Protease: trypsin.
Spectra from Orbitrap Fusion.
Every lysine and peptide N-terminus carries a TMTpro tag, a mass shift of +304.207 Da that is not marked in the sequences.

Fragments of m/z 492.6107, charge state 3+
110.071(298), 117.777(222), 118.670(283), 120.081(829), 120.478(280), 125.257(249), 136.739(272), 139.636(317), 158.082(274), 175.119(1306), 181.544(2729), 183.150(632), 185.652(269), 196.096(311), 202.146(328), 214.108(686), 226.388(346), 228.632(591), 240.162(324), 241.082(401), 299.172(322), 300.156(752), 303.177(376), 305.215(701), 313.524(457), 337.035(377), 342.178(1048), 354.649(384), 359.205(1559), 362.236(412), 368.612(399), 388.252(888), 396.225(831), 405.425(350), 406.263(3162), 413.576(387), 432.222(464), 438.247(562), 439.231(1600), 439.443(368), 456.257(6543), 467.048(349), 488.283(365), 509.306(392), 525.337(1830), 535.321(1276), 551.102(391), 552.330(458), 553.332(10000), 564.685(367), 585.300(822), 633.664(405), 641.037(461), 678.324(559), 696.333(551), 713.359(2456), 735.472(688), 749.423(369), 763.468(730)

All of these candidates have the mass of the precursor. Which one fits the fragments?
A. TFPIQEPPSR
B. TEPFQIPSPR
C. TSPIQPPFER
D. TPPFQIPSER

(A)
For the b and y ions, the match counts are 9 for A, 5 for B, 2 for C and 2 for D.

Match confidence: 0.99
Assigned peaks: 553.332 -> b2+, 456.257 -> y4+, 406.263 -> b1+, 713.359 -> y6+, 525.337 -> a2+, 439.231 -> y4-NH3+, 359.205 -> y3+, 175.119 -> y1+, 535.321 -> b2-H2O+, 342.178 -> y3-NH3+, 120.081 -> F immonium, 585.300 -> y5+, 763.468 -> b4+, 305.215 -> tag ion, 735.472 -> a4+, 228.632 -> y4++, 438.247 -> y4-H2O+, 696.333 -> y6-NH3+